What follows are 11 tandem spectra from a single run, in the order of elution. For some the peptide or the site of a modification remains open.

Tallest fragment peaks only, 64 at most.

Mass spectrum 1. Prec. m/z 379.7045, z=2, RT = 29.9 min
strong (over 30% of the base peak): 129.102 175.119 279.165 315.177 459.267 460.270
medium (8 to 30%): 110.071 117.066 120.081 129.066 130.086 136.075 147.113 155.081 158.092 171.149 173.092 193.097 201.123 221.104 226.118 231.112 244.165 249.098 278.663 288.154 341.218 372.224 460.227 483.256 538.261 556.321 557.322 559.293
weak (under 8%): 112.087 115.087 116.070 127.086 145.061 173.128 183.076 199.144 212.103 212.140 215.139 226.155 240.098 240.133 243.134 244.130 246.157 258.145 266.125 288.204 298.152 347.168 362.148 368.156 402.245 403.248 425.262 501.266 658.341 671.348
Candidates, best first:
#1 GSLEPQK - uncertain
Precursor neutral mass: 757.394 Da
Ion assignments: a2 117.066; y1-H2O 129.102; y1-NH3 130.086; b2 145.061; y1 147.113; b3-H2O 240.133; b3 258.145; y3 372.224; y4-H2O 483.256; y4 501.266

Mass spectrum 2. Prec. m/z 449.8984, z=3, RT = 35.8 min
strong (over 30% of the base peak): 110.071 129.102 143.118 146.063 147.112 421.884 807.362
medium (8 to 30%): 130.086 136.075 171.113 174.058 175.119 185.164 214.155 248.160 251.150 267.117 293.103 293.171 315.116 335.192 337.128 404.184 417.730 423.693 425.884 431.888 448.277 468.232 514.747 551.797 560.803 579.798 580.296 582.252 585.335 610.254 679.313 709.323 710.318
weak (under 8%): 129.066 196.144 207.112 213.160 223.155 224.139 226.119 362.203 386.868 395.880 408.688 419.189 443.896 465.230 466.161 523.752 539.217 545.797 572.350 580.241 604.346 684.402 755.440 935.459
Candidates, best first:
#1 GLQLQPQYEDR via the M+1 peak - favoured
Precursor neutral mass: 1346.673 Da (M+1 peak)
Ion assignments: Imm-Y 136.075; a2 143.118; b2 171.113; y1 175.119; y6++ 404.184; y3 419.189; y4 582.252; y6 807.362

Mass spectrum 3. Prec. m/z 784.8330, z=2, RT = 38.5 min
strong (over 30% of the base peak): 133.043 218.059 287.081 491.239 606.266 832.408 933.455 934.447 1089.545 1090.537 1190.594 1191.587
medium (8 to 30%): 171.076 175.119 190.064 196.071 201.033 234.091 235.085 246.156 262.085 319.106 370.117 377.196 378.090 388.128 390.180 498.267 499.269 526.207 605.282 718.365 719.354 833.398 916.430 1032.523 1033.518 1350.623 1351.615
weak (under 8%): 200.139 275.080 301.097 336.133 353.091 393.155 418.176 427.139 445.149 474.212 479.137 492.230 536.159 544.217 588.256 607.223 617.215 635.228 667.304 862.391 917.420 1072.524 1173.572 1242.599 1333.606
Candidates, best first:
#1 GC[+57.0215]C[+57.0215]TGVTNLN[+0.9840]NMAR - uncertain
#2 GC[+57.0215]C[+57.0215]TGVTN[+0.9840]LNNMAR - uncertain
The peaks do not settle the modification site.
Precursor neutral mass: 1567.651 Da
Ion assignments (top candidate): Imm-C(cam) 133.043; y1 175.119; a2 190.064; b2 218.059; internal C[+57.0215]T-CO 234.091; y2 246.156; internal C[+57.0215]T 262.085; internal C[+57.0215]TG-H2O 301.097; internal C[+57.0215]TG 319.106; y3 377.196; b3 378.090; internal C[+57.0215]TGV 418.176; y4-NH3 474.212; b4 479.137; y4 491.239; b5 536.159; y5 606.266; b6-H2O 617.215; b6 635.228; y12-H2O++ 667.304; y6 719.354; y7 833.398; y8-H2O 916.430; y8-NH3 917.420; y8 934.447; y9 1033.518; y10-H2O 1072.524; y10 1090.537; y11-H2O 1173.572; y11 1191.587; y12-H2O 1333.606; y12 1351.615

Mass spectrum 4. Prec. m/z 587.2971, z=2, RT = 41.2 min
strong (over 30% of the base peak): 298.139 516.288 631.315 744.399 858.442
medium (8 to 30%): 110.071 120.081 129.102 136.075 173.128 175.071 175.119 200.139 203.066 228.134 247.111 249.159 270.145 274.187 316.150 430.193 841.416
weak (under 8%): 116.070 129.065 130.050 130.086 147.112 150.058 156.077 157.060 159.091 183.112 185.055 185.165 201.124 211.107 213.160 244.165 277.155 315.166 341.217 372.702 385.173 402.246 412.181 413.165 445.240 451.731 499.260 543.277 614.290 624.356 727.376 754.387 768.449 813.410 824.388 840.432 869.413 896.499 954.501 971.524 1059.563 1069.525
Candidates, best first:
#1 DSLNLN[+0.9840]NQVR - secure
Precursor neutral mass: 1172.580 Da
Ion assignments: internal SL-CO 173.128; a2 175.071; y1 175.119; internal SL-H2O 183.112; b2-H2O 185.055; internal LN-CO 200.139; internal SL 201.124; b2 203.066; internal LN 228.134; y2 274.187; b3-H2O 298.139; internal SLN 315.166; b3 316.150; internal LNL 341.217; y6++ 372.702; y3 402.246; b4-H2O 412.181; b4-NH3 413.165; b4 430.193; y4-NH3 499.260; y4 516.288; b5 543.277; y5-NH3 614.290; y5 631.315; y6-NH3 727.376; y6 744.399; y7-NH3 841.416; y7 858.442; y8-NH3 954.501; y8 971.524

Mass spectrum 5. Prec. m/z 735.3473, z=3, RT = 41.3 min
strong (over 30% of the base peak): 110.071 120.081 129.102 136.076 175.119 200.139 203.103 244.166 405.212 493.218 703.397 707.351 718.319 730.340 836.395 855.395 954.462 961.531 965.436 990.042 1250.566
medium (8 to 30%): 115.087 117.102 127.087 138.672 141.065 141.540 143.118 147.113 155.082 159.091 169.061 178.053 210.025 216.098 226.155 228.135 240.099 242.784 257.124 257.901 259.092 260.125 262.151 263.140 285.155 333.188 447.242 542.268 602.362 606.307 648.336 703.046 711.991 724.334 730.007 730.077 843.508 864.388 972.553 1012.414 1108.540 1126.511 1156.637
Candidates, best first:
#1 SQRPQEEVN[+0.9840]GLEETIC[+57.0215]SAR - probable
Precursor neutral mass: 2203.020 Da
Ion assignments: y1 175.119; b2 216.098; y3 333.188; y4 493.218; y5 606.307; y6 707.351; y7 836.395; b7 855.395; b8 954.462; y8 965.436; b10 1126.511; y11 1250.566

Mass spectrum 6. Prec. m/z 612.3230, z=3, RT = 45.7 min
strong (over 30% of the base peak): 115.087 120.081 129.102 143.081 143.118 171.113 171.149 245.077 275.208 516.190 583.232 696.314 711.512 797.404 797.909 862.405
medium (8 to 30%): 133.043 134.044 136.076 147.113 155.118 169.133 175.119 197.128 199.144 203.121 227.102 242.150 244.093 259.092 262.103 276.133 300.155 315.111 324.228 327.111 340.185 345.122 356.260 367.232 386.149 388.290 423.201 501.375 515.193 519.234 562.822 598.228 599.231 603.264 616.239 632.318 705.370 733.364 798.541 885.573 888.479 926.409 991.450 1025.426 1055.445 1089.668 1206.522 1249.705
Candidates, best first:
#1 AAVPSC[+57.0215]C[+57.0215]GFSSPLLIKK - secure
Precursor neutral mass: 1833.947 Da
Ion assignments: a2 115.087; Imm-F 120.081; y1-H2O 129.102; Imm-C(cam) 133.043; b2 143.081; y1 147.113; b3 242.150; y2 275.208; internal PLL 324.228; internal PSC[+57.0215]-H2O 327.111; internal PSC[+57.0215] 345.122; y6++ 356.260; y3 388.290; y4 501.375; y12++ 705.370; y6 711.512; y14++ 797.404; y14++ iso1 797.909; y7 798.541; y8 885.573; y10 1089.668; y11 1249.705

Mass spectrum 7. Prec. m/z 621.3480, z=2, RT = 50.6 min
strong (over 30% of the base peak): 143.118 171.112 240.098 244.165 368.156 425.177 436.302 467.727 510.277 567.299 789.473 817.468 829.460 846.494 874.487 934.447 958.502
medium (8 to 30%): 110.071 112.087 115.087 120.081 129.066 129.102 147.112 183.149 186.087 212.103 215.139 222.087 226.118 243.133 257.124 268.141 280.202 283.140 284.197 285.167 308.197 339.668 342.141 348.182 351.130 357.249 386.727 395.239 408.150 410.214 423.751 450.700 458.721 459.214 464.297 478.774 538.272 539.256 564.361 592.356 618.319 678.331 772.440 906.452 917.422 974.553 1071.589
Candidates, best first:
#1 GILQ[+0.9840]GNAMVLPK - uncertain
#2 GIIQ[+0.9840]GNAMVLPK - uncertain
The sequence fits with Ile and with Leu.
Precursor neutral mass: 1240.681 Da
Ion assignments (top candidate): y1-H2O 129.102; a2 143.118; y1 147.112; b2 171.112; y2 244.165; b3 284.197; y3 357.249; y7++ 386.727; y7 772.440; y8 829.460; y9 958.502; y10 1071.589

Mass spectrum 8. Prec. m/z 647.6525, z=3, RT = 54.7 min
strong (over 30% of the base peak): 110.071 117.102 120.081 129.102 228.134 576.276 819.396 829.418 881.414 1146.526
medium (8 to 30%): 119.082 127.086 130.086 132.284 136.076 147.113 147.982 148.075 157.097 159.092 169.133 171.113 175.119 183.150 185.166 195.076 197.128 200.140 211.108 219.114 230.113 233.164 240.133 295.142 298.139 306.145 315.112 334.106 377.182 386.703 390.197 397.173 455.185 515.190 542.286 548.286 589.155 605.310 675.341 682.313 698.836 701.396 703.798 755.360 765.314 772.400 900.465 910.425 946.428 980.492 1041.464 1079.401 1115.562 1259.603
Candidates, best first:
#1 VQWM[+15.9949]HIDLAGPVWNEK via the M+2 peak - uncertain
#2 VQW[+15.9949]MHIDLAGPVWNEK via the M+2 peak - outside chance
The peaks do not settle the modification site.
Precursor neutral mass: 1939.936 Da (M+2 peak)
Ion assignments (top candidate): Imm-H 110.071; y1-H2O 129.102; y1-NH3 130.086; y1 147.113; Imm-W 159.092; a2 200.140; b2-NH3 211.108; b2 228.134; y6++ 386.703; y3 390.197; y4 576.276; y5 675.341; y6 772.400; y7 829.418; y8 900.465

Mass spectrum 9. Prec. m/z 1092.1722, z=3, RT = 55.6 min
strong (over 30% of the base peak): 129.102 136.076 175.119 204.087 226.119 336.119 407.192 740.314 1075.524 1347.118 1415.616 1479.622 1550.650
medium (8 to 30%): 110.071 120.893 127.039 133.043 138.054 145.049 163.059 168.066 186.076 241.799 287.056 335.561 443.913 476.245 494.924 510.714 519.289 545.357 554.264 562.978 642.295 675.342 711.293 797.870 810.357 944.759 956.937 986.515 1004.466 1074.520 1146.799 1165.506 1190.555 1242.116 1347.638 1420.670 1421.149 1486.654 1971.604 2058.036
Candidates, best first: no peptide assigned
Precursor neutral mass: 3273.495 Da

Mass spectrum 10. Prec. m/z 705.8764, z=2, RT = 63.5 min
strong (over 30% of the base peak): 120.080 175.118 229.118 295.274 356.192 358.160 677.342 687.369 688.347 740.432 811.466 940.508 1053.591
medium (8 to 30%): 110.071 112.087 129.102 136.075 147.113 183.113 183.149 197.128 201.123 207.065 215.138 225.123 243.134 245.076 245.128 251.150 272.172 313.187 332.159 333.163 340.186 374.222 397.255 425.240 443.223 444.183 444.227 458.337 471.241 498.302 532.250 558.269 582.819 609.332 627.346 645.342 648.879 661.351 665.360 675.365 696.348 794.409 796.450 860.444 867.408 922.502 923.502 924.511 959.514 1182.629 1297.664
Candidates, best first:
#1 LDELEALETHLK - secure
Precursor neutral mass: 1409.738 Da
Ion assignments: Imm-H 110.071; y1-H2O 129.102; y1 147.113; a2 201.123; b2 229.118; b3 358.160; y3 397.255; b4 471.241; y4 498.302; y10-H2O++ 582.819; y5-H2O 609.332; y5 627.346; y6 740.432; y7 811.466; y8-H2O 922.502; y8 940.508; y9 1053.591; y10 1182.629; y11 1297.664

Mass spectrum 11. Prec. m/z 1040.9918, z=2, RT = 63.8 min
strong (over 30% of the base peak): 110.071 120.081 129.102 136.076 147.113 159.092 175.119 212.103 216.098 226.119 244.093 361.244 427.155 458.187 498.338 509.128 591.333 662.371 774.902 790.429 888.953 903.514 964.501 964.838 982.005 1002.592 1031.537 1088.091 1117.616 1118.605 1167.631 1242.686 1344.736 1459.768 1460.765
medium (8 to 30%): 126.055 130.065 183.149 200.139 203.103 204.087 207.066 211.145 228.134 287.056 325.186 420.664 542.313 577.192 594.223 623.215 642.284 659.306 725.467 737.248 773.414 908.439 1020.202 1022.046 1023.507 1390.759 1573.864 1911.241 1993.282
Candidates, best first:
#1 NEC[+47.9847]NLDNLDVLQATETIK - probable
Precursor neutral mass: 2079.969 Da
Ion assignments: y1-H2O 129.102; y1 147.113; a2 216.098; b2 244.093; y3 361.244; internal DNLD 458.187; b4 509.128; y5 591.333; y6 662.371; b6 737.248; y7-NH3 773.414; y7 790.429; y8 903.514; y9 1002.592; y10 1117.616; y12 1344.736; y13 1459.768; y13 iso1 1460.765

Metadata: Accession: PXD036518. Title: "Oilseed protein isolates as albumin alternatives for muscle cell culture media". Protease: trypsin. Tandem mass spectra were obtained on Orbitrap Exploris 480 by means of HCD fragmentation.